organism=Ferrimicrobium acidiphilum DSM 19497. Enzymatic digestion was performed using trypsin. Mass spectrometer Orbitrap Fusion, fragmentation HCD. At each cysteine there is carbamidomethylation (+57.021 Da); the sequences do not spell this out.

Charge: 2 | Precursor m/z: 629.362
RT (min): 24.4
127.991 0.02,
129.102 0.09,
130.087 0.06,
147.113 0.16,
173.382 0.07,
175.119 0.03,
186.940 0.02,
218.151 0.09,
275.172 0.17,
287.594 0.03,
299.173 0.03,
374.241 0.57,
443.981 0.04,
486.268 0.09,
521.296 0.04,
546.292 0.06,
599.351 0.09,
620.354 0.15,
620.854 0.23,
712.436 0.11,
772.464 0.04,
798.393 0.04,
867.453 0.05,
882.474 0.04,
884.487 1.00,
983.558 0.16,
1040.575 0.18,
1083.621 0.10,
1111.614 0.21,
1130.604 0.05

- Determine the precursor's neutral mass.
  A neutral mass of 1256.709 Da follows from (m/z − 1.00728) × 2.

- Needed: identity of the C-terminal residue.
  Lysine (K)

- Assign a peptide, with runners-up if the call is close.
  RVTELIGDVGAK
Match confidence: firm, 99%

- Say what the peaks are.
  129.10: y1-H2O | 130.09: y1-NH3 | 147.11: y1 | 218.15: y2 | 275.17: y3 | 374.24: y4 | 486.27: b4 | 546.29: y6 | 599.35: b5 | 620.35: prec-H2O(2+) | 620.85: prec-NH3(2+) | 712.44: b6 | 772.46: y8 | 867.45: b8-NH3 | 884.49: b8 | 983.56: b9 | 1040.58: b10 | 1083.62: a11 | 1111.61: b11